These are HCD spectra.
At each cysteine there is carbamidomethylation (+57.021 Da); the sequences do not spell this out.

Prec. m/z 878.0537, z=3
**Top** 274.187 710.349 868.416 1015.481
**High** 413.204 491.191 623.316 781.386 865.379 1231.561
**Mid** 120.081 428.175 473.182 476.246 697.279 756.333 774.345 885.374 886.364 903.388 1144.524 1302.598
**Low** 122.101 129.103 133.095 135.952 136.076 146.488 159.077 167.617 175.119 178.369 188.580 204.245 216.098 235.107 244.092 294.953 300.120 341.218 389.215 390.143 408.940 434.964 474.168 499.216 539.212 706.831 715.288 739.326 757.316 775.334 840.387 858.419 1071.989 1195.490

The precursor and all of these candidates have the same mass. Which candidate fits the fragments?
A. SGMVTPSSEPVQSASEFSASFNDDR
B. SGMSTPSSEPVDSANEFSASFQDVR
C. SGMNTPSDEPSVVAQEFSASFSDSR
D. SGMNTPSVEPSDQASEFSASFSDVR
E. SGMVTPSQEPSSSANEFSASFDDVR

Choice D, SGMNTPSVEPSDQASEFSASFSDVR. Match counts for b and y ions: 1 for A, 3 for B, 3 for C, 17 for D and 3 for E.

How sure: firm, 99%
Fragment assignments:
m/z 120.08: imm F
m/z 159.08: int AS
m/z 175.12: y1
m/z 216.10: int NT
m/z 235.11: int FS
m/z 244.09: int DQ
m/z 274.19: y2
m/z 300.12: int PSD
m/z 389.22: y3
m/z 390.14: b4
m/z 413.20: int PSVE
m/z 428.18: int PSDQ
m/z 473.18: b5-H2O
m/z 474.17: b5-NH3
m/z 476.25: y4
m/z 491.19: b5
m/z 499.22: int PSDQA
m/z 623.32: y5
m/z 706.83: y13-H2O++
m/z 710.35: y6
m/z 756.33: b8-H2O
m/z 757.32: b8-NH3
m/z 774.35: b8
m/z 781.39: y7
m/z 865.38: y16++
m/z 868.42: y8
m/z 885.37: b9-H2O
m/z 886.36: b9-NH3
m/z 903.39: b9
m/z 1015.48: y9
m/z 1144.52: y10
m/z 1231.56: y11
m/z 1302.60: y12